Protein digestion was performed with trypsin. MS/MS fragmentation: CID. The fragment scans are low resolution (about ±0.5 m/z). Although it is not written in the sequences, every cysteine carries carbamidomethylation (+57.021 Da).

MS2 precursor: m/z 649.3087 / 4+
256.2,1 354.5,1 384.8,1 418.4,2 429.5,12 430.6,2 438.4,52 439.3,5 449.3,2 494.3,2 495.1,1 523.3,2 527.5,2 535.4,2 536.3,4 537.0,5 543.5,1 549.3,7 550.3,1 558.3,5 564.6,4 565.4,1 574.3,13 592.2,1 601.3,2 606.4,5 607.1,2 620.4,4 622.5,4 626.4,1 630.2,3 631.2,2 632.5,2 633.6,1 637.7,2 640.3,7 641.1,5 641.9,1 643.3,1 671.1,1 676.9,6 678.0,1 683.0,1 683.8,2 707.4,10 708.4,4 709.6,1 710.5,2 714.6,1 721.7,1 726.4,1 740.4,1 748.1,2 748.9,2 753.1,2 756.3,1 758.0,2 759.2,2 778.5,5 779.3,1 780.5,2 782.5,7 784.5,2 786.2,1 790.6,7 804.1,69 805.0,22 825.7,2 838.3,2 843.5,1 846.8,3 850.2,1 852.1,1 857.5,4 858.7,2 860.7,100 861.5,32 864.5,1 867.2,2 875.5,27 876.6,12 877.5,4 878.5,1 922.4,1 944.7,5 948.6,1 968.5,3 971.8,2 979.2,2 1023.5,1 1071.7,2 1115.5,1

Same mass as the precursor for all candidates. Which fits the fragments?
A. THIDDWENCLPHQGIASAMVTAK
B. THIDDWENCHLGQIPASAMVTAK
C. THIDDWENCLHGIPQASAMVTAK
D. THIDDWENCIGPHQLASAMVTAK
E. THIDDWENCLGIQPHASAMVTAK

B, that is, THIDDWENCHLGQIPASAMVTAK.

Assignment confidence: 0.99
Marked peaks: 429.5: y9-H2O++, 438.4: y9++, 549.3: y5, 550.3: y5 13C, 574.3: b14+++, 620.4: y6, 707.4: y7, 708.4: y7 13C, 778.5: y8, 779.3: y8 13C, 804.1: b13++, 857.5: y9-H2O, 858.7: y9-H2O 13C, 860.7: b14++, 875.5: y9, 876.6: y9 13C, 944.7: b16++